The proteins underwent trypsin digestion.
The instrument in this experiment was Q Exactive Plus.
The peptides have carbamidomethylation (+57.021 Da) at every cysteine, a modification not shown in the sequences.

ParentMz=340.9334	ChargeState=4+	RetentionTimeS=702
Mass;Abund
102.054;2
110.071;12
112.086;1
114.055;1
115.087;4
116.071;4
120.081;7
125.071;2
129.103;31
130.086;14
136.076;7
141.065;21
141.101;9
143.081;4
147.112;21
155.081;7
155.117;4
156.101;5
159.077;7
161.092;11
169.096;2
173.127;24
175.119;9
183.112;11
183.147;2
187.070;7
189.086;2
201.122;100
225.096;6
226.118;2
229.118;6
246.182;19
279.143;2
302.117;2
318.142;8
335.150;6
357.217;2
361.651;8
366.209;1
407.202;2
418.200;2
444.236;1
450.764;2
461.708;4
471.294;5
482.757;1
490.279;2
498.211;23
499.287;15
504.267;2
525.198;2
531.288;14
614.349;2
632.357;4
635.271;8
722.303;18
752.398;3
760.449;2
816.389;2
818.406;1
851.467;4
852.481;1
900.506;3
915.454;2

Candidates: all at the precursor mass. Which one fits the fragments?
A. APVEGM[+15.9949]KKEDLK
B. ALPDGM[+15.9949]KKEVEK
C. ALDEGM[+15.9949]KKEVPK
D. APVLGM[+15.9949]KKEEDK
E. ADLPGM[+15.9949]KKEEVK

E, i.e. ADLPGM[+15.9949]KKEEVK.

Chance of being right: 0.99
Fragment annotation: immonium E at 102.054; y(1)-H2O at 129.103; y(1)-NH3 at 130.086; y(1) at 147.112; a(2) at 159.077; b(2) at 187.070; y(2) at 246.182; y(3)-H2O at 357.217; y(8)(2+) at 482.757; y(9)-CH4SO(2+) at 499.287; y(4) at 504.267; y(9)(2+) at 531.288; y(5)-H2O at 614.349; y(5) at 632.357; y(6) at 760.449; y(8)-CH4SO at 900.506